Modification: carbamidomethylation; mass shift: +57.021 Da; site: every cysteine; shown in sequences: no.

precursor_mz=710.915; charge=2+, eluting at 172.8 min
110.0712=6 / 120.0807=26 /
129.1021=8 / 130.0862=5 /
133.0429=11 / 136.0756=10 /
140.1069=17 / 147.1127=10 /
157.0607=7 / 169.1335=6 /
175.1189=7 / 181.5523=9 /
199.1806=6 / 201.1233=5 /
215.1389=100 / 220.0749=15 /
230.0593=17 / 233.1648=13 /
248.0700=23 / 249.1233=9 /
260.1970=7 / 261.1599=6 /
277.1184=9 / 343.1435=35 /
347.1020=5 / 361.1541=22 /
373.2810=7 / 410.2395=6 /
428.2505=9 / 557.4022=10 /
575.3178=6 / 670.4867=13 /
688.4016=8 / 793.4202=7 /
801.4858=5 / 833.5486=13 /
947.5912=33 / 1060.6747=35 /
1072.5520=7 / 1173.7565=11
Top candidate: CSILNYLK[Propionyl]LIK
Probability: 90%
Mods: propionylation on K8
Monoisotopic mass: 1419.8160 Da
Explained intensity: 54%
Bonds covered: 9 of 10
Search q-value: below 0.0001
Protein: Glutamate--cysteine ligase catalytic subunit (GCLC, P48506)
Position in protein: 553-563
Taxon: Homo sapiens
Precursor neutral mass: 1419.815 Da
Order taken from the database: C1-S2
Labelled peaks:
m/z 147.1127: y1
m/z 260.1970: y2
m/z 373.2810: y3
m/z 557.4022: y4
m/z 670.4867: y5
m/z 833.5486: y6
m/z 947.5912: y7
m/z 1060.6747: y8
m/z 1173.7565: y9
m/z 248.0700: b2
m/z 361.1541: b3
m/z 129.1021: y1-18
m/z 130.0862: y1-17
m/z 230.0593: b2-18
m/z 343.1435: b3-18
m/z 133.0429: a1
m/z 220.0749: a2
m/z 201.1233: internal-SI
m/z 428.2505: internal-SILN
m/z 575.3178: internal-NYLK[Propionyl]
m/z 136.0756: imm. Y

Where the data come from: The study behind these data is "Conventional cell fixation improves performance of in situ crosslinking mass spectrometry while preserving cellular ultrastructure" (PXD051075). The study covers Escherichia coli and Homo sapiens. The sample: strain: A549; material: cells; treatment: no fixation; dose: 1 mM labeling reagent; time: 30 min labeling; medium: Ham's F-12K with 10% FBS. Cleavage enzyme: trypsin. Note that the data were acquired on Orbitrap Eclipse with HCD fragmentation.